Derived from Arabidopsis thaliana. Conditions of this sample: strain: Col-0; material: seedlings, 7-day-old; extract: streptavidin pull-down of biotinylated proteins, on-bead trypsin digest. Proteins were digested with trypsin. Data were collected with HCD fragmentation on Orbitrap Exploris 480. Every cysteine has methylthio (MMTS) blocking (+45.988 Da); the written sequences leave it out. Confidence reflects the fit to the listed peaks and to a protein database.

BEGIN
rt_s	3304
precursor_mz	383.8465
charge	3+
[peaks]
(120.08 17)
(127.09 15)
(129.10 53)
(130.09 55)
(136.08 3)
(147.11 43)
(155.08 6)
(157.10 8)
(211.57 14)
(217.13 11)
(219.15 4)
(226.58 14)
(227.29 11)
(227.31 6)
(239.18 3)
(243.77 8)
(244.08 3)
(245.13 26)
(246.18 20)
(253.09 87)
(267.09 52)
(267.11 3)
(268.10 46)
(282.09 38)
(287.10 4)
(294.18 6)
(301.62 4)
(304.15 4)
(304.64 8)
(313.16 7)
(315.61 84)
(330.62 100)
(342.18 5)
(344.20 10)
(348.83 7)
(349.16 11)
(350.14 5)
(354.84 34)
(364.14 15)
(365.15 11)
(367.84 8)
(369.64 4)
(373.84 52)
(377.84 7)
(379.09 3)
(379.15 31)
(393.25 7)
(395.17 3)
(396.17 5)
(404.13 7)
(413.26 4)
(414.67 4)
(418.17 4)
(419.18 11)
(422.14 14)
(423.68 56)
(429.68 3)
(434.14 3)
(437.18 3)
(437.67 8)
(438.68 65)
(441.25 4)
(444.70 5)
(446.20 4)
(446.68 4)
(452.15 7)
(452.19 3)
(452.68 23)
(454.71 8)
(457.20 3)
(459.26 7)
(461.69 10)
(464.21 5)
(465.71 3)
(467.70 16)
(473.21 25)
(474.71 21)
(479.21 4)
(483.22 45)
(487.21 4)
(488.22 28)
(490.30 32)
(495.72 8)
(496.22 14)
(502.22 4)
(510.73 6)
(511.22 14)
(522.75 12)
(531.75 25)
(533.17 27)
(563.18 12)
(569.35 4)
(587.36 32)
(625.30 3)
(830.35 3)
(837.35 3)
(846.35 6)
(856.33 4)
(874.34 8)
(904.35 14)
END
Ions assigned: 120.08 -> F immonium; 129.10 -> y1-18; 130.09 -> y1-17; 147.11 -> y1; 157.10 -> a2; 246.18 -> y2; 294.18 -> y5^2; 342.18 -> internal PPF; 344.20 -> internal PFV; 354.84 -> y10^3; 377.84 -> parent-18^3; 379.09 -> internal GPGE(+37.95); 393.25 -> y3; 441.25 -> internal PPFV; 446.20 -> y8-17^2; 454.71 -> y8^2; 474.71 -> y9-17^2; 483.22 -> y9^2; 490.30 -> y4; 522.75 -> y10-18^2; 531.75 -> y10^2; 563.18 -> b6; 587.36 -> y5; 904.35 -> b9
Proposed sequence: SPGPGEPPFVK with a calcium ion in place of two protons (+37.947 Da); the site is not settled (90%)
Neutral mass: 1148.518 Da